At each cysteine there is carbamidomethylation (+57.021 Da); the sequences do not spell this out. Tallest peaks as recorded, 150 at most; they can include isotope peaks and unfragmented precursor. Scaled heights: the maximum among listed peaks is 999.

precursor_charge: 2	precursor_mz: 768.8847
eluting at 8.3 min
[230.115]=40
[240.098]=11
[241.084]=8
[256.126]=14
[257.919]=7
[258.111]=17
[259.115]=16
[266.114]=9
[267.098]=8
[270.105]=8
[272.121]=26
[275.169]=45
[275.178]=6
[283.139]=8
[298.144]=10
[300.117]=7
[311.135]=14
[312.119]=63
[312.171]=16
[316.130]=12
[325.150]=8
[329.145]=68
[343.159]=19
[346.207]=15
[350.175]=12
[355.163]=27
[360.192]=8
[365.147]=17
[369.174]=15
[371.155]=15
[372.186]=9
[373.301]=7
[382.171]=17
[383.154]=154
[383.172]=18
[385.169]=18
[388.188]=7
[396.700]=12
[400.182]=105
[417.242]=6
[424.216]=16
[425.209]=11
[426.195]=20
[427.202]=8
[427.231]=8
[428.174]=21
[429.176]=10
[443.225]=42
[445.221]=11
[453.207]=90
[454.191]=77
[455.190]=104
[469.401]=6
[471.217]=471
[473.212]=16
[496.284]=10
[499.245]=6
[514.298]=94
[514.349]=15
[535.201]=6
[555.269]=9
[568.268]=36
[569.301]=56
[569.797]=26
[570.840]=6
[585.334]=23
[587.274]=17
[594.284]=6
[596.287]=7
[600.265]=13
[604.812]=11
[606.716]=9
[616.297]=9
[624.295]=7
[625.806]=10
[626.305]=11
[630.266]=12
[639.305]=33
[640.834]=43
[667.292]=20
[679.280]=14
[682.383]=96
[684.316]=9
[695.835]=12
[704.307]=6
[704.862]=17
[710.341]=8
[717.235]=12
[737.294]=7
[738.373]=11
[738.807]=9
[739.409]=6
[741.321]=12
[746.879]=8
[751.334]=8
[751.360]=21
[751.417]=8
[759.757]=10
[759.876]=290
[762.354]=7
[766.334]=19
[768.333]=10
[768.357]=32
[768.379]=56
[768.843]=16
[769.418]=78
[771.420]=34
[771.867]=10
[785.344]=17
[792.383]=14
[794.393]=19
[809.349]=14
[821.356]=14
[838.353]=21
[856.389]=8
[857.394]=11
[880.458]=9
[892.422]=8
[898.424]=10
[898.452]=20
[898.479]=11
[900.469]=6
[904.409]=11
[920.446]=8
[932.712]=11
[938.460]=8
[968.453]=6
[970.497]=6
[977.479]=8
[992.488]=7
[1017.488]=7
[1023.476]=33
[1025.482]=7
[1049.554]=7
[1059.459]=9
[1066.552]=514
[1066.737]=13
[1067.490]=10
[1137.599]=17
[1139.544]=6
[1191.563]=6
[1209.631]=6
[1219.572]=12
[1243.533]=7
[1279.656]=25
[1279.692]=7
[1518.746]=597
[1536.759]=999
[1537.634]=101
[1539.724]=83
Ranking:
- QEAAAPAESPAPAAQK 0.99
Modifications: none; Chemical formula: C65H105N19O24; Calculated monoisotopic mass: 1535.7580 Da; Precursor mass error: -2.0 ppm; Explained intensity: 63%; Bonds covered: 13 of 15; Protein's organism: Akkermansia muciniphila; Measured neutral mass: 1535.755 Da; Termini: one end was not made by the enzyme
Assigned peaks: y2 at 275.169 | y3 at 346.207 | y4 at 417.242 | y5 at 514.298 | y6 at 585.334 | y7 at 682.383 | y9 at 898.452 | y11 at 1066.552 | y12 at 1137.599 | y12 2+ at 569.301 | y13 2+ at 604.812 | y14 at 1279.656 | y15 2+ at 704.862 | b2 at 258.111 | b3 at 329.145 | b4 at 400.182 | b5 at 471.217 | b6 at 568.268 | b7 at 639.305 | b11 at 1023.476 | b13 at 1191.563 | y8-H2O at 751.417 | y9-H2O at 880.458 | b2-H2O at 240.098 | b2-NH3 at 241.084 | b3-H2O at 311.135 | b3-NH3 at 312.119 | b4-H2O at 382.171 | b4-NH3 at 383.154 | b5-H2O at 453.207 | b5-NH3 at 454.191 | b8-NH3 at 751.334 | b9-NH3 at 838.353 | a2 at 230.115 | a4 at 372.186 | a5 at 443.225 | precursor-H2O 2+ at 759.876 | precursor at 1536.759 | int(SPA) at 256.126 | int(EAA) at 272.121 | int(EAAA) at 343.159 | int(APAE) at 369.174 | int(PAES) at 385.169 | y12 2+ isotope at 569.797

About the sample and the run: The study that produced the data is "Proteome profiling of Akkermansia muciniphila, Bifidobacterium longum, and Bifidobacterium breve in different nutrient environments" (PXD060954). Species sampled: Akkermansia muciniphila ATCC BAA-835. Experimental condition: strain: ATCC BAA-835; treatment: monoculture; medium: BHI base medium; material: cell pellet; time: 24 h. For digestion, trypsin was used. The peptides were measured on timsTOF Pro.